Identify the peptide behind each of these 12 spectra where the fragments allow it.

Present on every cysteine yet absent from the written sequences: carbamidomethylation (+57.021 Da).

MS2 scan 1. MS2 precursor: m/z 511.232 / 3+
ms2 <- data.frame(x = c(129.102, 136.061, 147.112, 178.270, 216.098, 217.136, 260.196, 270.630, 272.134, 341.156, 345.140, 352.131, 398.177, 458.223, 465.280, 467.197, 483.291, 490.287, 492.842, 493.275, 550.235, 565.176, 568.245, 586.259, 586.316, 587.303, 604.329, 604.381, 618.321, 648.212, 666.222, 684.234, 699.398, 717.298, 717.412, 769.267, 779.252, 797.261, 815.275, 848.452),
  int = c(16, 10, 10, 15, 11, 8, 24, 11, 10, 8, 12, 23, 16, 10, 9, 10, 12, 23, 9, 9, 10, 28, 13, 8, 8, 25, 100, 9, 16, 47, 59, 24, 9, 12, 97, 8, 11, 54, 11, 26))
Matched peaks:
147.112,y1
260.196,y2
490.287,y4
604.329,y5
717.412,y6
848.452,y7
272.134,b2
684.234,b6
815.275,b7
129.102,y1-H2O
586.316,y5-H2O
587.303,y5-NH3
699.398,y6-H2O
341.156,b3-H3PO4
398.177,b4-H3PO4
565.176,b5-H2O
586.259,b6-H3PO4
666.222,b6-H2O
717.298,b7-H3PO4
797.261,b7-H2O
216.098,int. NT
345.140,int. NTE
458.223,int. INTE
Rank 1: RDS[Phospho]GSTMINTELK (98%)
Precursor neutral mass: 1530.674 Da

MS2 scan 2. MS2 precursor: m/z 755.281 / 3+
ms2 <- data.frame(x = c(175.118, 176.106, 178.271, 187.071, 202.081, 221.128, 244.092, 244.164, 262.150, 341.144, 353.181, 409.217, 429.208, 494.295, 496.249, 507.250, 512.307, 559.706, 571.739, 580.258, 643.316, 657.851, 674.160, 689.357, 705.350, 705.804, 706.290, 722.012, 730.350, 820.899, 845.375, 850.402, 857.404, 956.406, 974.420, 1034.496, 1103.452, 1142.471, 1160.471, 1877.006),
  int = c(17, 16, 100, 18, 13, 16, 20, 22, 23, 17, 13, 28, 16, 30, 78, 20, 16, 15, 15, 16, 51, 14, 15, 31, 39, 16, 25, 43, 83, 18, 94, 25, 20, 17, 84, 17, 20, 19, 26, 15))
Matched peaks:
175.118,y1
262.150,y2
409.217,y3
496.249,y4
643.316,y5
730.350,y6
845.375,y7
974.420,y8
1103.452,y9
1160.471,y10
956.406,y8-H2O
1142.471,y10-H2O
571.739,y10-H2O 2+
221.128,a2
187.071,int. EG
202.081,int. SN
244.092,int. NE
Rank 1: FTNEDS[Phospho]SNEGEEDSFSFSR (35%) or FTNEDSS[Phospho]NEGEEDSFSFSR (35%) or FT[Phospho]NEDSSNEGEEDSFSFSR (25%)
Precursor neutral mass: 2262.821 Da

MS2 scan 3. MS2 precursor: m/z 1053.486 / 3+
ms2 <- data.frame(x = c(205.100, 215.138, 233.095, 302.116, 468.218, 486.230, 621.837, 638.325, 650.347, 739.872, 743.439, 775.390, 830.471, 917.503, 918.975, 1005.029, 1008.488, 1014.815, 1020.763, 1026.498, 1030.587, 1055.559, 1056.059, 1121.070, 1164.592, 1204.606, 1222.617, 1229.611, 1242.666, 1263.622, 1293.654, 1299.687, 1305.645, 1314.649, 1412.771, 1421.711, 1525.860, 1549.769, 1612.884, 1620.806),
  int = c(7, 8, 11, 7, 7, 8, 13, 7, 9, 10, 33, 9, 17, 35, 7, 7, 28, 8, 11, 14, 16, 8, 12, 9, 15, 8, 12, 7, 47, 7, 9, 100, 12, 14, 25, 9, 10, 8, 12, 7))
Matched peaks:
743.439,y7
830.471,y8
917.503,y9
1030.587,y10
1242.666,y12
621.837,y12 2+
1299.687,y13
650.347,y13 2+
1412.771,y14
1525.860,y15
1612.884,y16
1005.029,y20 2+
1055.559,y21 2+
1121.070,y22 2+
1164.592,y23 2+
233.095,b2
1263.622,y25-H3PO4 2+
302.116,b3-H2O
205.100,a2
1056.059,y21 2+ isotope
Rank 1: MTSNTS[Phospho]ESMTTASHSLIGPDLSSPLSTGIR (55%) or MTS[Phospho]NTSESMTTASHSLIGPDLSSPLSTGIR (25%) or MTSNT[Phospho]SESMTTASHSLIGPDLSSPLSTGIR (10%) or MTSNTSES[Phospho]MTTASHSLIGPDLSSPLSTGIR (5%)
Precursor neutral mass: 3157.436 Da

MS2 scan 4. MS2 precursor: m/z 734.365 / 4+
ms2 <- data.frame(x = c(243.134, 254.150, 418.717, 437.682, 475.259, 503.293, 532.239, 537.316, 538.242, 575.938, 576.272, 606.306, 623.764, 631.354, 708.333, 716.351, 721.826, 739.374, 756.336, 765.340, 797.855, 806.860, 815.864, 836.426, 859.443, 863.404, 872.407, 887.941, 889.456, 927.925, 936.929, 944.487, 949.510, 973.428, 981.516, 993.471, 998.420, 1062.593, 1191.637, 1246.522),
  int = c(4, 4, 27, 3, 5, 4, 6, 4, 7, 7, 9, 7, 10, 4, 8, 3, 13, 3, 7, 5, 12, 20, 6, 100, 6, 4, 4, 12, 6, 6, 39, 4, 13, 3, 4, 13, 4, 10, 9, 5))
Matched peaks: no assignments
Rank 1: no confident match
Precursor neutral mass: 2933.431 Da

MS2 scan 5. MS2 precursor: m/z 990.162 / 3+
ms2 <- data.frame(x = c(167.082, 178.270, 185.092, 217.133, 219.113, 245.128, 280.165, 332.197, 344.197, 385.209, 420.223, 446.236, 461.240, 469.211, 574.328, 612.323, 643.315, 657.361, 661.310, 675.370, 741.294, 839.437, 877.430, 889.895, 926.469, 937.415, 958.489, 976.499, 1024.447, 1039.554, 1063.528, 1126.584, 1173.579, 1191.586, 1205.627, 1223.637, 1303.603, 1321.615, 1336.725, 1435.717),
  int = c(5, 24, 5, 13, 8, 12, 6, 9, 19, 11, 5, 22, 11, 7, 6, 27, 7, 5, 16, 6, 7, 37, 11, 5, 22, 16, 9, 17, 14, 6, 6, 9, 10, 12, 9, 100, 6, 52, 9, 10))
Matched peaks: no assignments
Rank 1: no confident match
Precursor neutral mass: 2967.464 Da

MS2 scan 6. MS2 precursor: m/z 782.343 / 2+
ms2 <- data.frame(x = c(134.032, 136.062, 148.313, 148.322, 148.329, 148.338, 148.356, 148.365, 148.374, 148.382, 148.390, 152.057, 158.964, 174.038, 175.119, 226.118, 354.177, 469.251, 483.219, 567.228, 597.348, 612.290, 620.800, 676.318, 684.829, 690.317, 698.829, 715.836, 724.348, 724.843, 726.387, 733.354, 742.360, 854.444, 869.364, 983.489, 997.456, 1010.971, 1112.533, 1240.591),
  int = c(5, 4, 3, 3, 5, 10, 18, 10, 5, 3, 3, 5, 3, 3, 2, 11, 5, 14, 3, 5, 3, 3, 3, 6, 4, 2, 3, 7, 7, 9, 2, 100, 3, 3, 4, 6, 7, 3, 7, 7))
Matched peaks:
175.119,y1
567.228,y4
226.118,b2
354.177,b3
483.219,b4
869.364,b7
997.456,b8
469.251,y4-H3PO4
597.348,y5-H3PO4
726.387,y6-H3PO4
854.444,y7-H3PO4
983.489,y8-H3PO4
1112.533,y9-H3PO4
1240.591,y10-H3PO4
620.800,y10-H3PO4 2+
684.829,y11-H3PO4 2+
733.354,prec-H3PO4 2+
Rank 1: PQQEEQEKPQS[Phospho]R (99%)
Precursor neutral mass: 1562.671 Da

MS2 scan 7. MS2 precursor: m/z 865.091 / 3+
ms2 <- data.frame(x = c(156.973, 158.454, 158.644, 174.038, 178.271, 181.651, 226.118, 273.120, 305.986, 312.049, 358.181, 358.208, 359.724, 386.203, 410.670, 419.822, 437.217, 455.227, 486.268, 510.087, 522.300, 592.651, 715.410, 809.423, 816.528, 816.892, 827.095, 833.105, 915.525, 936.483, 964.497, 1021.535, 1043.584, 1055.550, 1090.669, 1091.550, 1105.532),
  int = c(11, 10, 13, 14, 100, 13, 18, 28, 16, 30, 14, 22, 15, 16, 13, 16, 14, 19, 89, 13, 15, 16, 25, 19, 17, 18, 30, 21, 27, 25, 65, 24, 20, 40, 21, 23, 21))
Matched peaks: no assignments
Rank 1: unidentified
Precursor neutral mass: 2592.251 Da

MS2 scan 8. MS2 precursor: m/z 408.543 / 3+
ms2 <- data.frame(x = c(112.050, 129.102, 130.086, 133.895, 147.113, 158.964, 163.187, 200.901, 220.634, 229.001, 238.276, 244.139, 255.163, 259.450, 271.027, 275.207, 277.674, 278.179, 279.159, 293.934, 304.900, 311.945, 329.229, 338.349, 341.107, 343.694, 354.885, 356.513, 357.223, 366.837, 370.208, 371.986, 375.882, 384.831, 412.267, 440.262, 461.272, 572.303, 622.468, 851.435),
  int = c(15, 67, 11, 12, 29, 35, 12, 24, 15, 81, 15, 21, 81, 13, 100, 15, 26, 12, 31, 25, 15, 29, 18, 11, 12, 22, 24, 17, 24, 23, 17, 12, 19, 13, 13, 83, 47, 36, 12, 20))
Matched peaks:
147.113,y1
275.207,y2
461.272,y4
343.694,y6 2+
356.513,y9 3+
244.139,b2
357.223,b3
129.102,y1-H2O
130.086,y1-NH3
572.303,y5-NH3
440.262,b4-H3PO4
220.634,b4-H3PO4 2+
851.435,b8-H3PO4
329.229,a3
375.882,prec-H3PO4 3+
Rank 1: RSLT[Phospho]PQGEKK (99%)
Precursor neutral mass: 1222.607 Da

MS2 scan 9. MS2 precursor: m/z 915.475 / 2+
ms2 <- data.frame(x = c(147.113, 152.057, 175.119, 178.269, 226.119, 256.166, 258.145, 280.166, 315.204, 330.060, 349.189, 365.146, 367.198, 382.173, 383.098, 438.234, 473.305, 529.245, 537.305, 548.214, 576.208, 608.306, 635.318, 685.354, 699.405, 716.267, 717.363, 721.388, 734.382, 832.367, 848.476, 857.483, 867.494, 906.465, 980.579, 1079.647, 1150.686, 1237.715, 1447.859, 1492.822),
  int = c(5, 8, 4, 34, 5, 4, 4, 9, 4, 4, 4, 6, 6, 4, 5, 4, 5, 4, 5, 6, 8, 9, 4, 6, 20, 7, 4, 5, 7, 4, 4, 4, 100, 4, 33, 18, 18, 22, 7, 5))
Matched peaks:
147.113,y1
473.305,y4
699.405,y6
867.494,y8
980.579,y9
1079.647,y10
1150.686,y11
1237.715,y12
1447.859,y14
383.098,b3
382.173,b4-H3PO4
576.208,b5-NH3
832.367,b8-H2O
906.465,prec-H2O 2+
258.145,int. SAV
608.306,int. PAPENV
Rank 1: QSS[Phospho]PLSAVIPAPENVLK (75%) or QS[Phospho]SPLSAVIPAPENVLK (20%)
Precursor neutral mass: 1828.935 Da

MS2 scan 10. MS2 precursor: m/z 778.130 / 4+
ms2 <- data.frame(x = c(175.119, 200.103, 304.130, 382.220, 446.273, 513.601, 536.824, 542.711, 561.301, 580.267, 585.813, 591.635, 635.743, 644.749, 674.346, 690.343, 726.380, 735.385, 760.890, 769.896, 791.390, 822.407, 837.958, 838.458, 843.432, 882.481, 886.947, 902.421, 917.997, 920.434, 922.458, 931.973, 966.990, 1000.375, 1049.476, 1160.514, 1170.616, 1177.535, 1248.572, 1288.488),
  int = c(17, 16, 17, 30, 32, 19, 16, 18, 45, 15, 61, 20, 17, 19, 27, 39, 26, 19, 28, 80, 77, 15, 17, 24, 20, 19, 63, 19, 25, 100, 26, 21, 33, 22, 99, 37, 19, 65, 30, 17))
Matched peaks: no assignments
Rank 1: none found
Precursor neutral mass: 3108.491 Da

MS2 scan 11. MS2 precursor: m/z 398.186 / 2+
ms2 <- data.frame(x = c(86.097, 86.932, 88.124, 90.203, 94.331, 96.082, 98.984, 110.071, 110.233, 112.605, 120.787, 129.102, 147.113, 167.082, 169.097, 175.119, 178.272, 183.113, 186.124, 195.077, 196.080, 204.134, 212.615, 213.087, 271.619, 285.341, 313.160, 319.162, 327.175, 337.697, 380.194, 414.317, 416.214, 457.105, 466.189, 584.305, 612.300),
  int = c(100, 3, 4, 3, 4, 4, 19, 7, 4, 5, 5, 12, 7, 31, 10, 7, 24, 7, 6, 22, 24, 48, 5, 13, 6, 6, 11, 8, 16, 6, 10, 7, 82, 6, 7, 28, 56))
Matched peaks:
147.113,y1
204.134,y2
319.162,y3
416.214,y4
129.102,y1-H2O
186.124,y2-H2O
584.305,y6-H3PO4
183.113,b2-H3PO4
213.087,int. PD
86.097,Imm-L/I
Rank 1: IS[Phospho]VPDGK (99%)
Precursor neutral mass: 794.357 Da

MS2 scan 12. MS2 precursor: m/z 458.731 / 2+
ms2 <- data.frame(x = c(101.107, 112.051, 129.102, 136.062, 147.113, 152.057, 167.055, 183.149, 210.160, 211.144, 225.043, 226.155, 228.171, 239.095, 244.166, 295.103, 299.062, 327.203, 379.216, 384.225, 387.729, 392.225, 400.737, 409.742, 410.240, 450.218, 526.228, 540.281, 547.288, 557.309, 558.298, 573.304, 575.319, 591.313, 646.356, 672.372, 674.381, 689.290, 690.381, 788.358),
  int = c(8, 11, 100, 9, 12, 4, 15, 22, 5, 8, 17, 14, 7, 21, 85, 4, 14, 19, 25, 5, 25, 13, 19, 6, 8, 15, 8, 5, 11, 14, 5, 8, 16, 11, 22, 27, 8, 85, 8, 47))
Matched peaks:
147.113,y1
244.166,y2
526.228,y4
689.290,y5
788.358,y6
228.171,b2
129.102,y1-H2O
226.155,y2-H2O
327.203,y3-H3PO4
591.313,y5-H3PO4
690.381,y6-H3PO4
210.160,b2-H2O
211.144,b2-NH3
575.319,b5-H3PO4
672.372,b6-H3PO4
101.107,a1
409.742,prec-H3PO4 2+
450.218,prec-NH3 2+
Rank 1: KVYTT[Phospho]PK (98%)
Precursor neutral mass: 915.447 Da

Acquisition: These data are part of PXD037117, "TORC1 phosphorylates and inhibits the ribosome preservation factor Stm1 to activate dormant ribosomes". The study covers Saccharomyces cerevisiae and Homo sapiens. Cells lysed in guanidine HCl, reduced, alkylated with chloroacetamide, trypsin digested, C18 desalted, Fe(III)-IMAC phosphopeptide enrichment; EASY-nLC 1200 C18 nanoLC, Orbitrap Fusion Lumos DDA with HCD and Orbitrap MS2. Acquisition instrument: Orbitrap Fusion Lumos.